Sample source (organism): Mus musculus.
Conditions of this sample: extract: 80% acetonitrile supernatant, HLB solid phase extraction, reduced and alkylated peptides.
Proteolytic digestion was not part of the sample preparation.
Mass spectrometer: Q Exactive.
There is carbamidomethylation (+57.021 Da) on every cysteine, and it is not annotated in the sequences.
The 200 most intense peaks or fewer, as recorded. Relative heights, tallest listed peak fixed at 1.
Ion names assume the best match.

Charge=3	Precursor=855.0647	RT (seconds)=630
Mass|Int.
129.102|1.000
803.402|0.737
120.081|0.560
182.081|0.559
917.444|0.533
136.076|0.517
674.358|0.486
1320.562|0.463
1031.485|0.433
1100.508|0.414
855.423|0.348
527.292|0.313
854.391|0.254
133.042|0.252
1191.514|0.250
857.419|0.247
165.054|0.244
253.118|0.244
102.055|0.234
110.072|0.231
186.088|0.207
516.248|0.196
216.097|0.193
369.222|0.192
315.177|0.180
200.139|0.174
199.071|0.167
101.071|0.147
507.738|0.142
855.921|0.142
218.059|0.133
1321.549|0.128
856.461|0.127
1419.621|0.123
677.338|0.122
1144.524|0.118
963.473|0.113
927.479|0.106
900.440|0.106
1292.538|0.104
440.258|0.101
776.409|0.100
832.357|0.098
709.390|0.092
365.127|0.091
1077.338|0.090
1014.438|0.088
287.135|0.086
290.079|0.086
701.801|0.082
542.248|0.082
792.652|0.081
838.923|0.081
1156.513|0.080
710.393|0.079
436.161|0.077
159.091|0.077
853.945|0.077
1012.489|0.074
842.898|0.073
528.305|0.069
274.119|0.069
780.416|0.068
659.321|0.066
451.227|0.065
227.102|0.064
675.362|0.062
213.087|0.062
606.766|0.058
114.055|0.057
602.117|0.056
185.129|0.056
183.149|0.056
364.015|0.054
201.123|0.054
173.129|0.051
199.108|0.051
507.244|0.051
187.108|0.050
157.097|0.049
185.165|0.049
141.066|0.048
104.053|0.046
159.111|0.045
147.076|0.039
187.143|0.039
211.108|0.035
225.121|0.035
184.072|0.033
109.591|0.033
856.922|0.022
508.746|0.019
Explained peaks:
* 182.081 = y_1
* 253.118 = y_2
* 709.390 = y_6
* 780.416 = y_7
* 927.479 = y_8
* 1144.524 = y_10
* 114.055 = b_1
* 369.222 = b_3
* 440.258 = b_4
* 527.292 = b_5
* 674.358 = b_6
* 803.402 = b_7
* 917.444 = b_8
* 1031.485 = b_9
* 516.248 = b_9 2+
* 1191.514 = b_10
* 1320.562 = b_11
* 1419.621 = b_12
* 507.244 = b_9-H2O 2+
* 507.738 = b_9-NH3 2+
* 701.801 = b_12-NH3 2+
* 185.129 = a_2
* 129.102 = VG-CO internal
* 157.097 = VG internal
* 186.088 = NA internal
* 200.139 = AK internal
* 216.097 = TN internal
* 218.059 = GC internal
* 287.135 = TNA internal
* 290.079 = CE internal
* 315.177 = RAS internal
* 365.127 = GCF internal
* 436.161 = GCFA internal
* 102.055 = Imm-E
* 120.081 = Imm-F
* 133.042 = Imm-C(cam)
* 136.076 = Imm-Y
* 675.362 = b_6 iso1
* 710.393 = y_6 iso1
Peptide call: [Acetyl]-AVRASFENNCEVGCFAKLTNAY (confidence 99%)
Molecular formula: C110H167N31O36S2; Calculated mass: 2562.1631 Da; Matched intensity: 65%; Protein match: Eukaryotic translation initiation factor 6 (Eif6, O55135); Location: 2-23; Protein's organism: Mus musculus; Precursor neutral mass: 2562.172 Da; Order not shown by the fragments: V2-R3, G13-C14, K17-N20